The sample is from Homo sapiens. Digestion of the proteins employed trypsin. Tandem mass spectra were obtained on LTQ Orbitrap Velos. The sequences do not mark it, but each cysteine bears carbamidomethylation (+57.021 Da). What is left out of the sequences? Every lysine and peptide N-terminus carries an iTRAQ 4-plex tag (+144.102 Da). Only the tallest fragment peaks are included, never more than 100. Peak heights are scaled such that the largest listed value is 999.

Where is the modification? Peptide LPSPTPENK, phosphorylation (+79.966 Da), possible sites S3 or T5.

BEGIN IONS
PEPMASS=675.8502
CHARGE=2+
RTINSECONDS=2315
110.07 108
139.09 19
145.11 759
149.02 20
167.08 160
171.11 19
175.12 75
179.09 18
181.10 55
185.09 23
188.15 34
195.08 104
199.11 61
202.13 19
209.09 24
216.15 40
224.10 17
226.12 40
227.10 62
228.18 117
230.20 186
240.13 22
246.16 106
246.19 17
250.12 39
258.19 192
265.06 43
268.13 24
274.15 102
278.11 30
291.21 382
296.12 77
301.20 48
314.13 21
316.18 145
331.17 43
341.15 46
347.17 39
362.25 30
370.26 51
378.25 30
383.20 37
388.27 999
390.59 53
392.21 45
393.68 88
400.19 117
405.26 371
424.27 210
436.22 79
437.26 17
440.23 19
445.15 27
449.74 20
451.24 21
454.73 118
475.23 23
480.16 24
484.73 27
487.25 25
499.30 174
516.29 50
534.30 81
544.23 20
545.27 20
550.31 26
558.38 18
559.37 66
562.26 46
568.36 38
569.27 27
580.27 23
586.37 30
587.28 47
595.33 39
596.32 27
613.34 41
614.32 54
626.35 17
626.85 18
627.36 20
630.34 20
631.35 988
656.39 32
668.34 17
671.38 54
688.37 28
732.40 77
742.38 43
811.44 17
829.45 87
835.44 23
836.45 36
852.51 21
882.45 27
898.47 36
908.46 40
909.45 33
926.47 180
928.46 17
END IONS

The signal assigned to y5 at 732.40 and y6 at 829.45 is compatible with S3 and not with T5. It is on S3, making the peptide LPS(+79.97)PTPENK.

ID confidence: very strong, 99%
Matched peaks:
- 291.21: y1
- 405.26: y2
- 534.30: y3
- 631.35: y4
- 316.18: y4^2
- 732.40: y5
- 829.45: y6
- 258.19: b1
- 516.29: y3-18
- 613.34: y4-18
- 614.32: y4-17
- 811.44: y6-18
- 898.47: y7-98
- 449.74: y7-98^2
- 424.27: b3-98
- 230.20: a1
- 626.85: precursor-98^2
- 341.15: int(PEN)
- 145.11: whole tag
- 627.36: precursor-98^2 M+1